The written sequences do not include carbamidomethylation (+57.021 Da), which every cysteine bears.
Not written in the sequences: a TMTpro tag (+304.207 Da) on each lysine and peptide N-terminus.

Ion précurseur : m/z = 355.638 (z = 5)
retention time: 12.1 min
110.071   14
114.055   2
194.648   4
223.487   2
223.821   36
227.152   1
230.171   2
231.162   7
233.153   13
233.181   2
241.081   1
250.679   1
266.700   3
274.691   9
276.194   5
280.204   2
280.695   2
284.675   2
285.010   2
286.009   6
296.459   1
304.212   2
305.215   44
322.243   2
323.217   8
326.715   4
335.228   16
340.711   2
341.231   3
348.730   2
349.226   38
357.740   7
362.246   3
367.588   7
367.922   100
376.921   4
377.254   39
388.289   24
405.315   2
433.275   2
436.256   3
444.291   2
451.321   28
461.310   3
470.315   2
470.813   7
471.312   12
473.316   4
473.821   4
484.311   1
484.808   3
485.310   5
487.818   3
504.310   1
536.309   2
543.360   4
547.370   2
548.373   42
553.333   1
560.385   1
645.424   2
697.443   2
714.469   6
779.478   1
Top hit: RVHKPPK, probability 0.99
Modifications: only the fixed ones
Formula: C63[13C]21H143N17[15N]6O17
Calculated monoisotopic mass: 1773.1559 Da
Matched intensity: 45%
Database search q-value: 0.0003
Taxon: Homo sapiens
Order not fixed by the main ion series: none
Fragment matches: 451.321 = y1, 548.373 = y2, 274.691 = y2(2+), 645.424 = y3, 323.217 = y3(2+), 231.162 = b1(2+), 560.385 = b2, 280.695 = b2(2+), 697.443 = b3, 349.226 = b3(2+), 233.153 = b3(3+), 377.254 = b4(3+), 543.360 = b2-17, 340.711 = b3-17(2+), 110.071 = H immonium, 305.215 = intact tag

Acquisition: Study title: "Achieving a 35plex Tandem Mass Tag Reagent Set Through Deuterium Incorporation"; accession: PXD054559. The analysed material came from Homo sapiens. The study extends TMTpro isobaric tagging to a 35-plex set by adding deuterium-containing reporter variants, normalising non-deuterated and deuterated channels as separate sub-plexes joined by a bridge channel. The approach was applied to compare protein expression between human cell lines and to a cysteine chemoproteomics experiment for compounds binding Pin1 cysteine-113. The sample: material: cells. Digest: trypsin. Ion dissociation was performed by HCD.